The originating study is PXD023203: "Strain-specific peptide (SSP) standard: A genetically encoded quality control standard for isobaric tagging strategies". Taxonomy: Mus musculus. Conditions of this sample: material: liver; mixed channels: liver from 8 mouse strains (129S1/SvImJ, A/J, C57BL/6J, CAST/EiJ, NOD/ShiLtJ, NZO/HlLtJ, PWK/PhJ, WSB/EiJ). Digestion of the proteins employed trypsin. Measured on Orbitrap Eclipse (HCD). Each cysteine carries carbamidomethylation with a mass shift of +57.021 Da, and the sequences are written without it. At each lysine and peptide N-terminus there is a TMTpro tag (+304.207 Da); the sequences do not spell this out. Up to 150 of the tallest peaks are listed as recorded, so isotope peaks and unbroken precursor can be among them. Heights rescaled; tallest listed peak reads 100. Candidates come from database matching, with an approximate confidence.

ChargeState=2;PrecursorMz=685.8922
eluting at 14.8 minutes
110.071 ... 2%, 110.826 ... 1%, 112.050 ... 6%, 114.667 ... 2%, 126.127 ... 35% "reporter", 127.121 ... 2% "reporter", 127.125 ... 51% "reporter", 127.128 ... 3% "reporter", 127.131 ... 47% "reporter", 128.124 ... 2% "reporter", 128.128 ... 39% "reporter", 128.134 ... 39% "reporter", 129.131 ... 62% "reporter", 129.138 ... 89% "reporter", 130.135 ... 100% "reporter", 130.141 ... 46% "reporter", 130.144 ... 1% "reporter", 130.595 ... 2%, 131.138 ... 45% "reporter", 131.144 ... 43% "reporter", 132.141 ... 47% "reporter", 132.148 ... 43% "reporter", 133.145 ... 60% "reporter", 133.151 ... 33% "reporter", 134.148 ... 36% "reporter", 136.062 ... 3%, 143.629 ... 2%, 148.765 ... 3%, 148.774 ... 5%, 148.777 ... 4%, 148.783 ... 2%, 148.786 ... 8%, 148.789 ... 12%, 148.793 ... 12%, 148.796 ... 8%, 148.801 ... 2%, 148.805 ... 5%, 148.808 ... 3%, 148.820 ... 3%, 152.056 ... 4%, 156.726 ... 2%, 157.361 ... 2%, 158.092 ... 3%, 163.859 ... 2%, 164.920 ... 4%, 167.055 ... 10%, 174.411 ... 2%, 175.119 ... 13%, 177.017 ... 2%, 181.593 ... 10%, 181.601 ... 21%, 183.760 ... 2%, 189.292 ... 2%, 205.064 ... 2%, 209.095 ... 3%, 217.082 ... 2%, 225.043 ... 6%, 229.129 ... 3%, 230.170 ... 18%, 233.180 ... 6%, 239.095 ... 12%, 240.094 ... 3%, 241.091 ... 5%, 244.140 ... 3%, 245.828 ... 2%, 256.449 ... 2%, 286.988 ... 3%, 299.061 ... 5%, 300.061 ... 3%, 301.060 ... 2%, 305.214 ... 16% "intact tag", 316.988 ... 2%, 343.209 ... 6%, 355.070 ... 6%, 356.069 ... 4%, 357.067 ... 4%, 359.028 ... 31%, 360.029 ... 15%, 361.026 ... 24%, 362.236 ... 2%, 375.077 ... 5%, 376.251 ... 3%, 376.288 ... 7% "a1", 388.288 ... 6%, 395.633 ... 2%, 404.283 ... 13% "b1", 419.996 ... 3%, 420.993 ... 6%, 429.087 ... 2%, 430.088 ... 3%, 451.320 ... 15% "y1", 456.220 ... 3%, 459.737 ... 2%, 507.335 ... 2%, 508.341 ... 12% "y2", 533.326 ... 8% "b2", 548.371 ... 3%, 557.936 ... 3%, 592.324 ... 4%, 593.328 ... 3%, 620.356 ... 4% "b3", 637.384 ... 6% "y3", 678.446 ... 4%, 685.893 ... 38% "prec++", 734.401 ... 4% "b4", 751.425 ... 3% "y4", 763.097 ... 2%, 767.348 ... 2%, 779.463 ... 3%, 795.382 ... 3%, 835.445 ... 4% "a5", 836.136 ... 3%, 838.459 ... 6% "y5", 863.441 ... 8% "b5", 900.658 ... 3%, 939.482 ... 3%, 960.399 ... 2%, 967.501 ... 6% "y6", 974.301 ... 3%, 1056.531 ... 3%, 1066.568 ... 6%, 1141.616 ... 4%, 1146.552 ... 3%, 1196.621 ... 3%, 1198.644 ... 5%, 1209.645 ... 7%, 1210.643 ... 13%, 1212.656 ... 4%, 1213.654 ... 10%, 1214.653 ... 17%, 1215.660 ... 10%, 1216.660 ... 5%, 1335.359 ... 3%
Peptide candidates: {"VESNEGK": "99%"}
Precursor mass error: +0.0 ppm; Cleavages seen: 6 of 6; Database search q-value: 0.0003; Precursor neutral mass: 1369.770 Da; Residues whose order the peaks leave open: none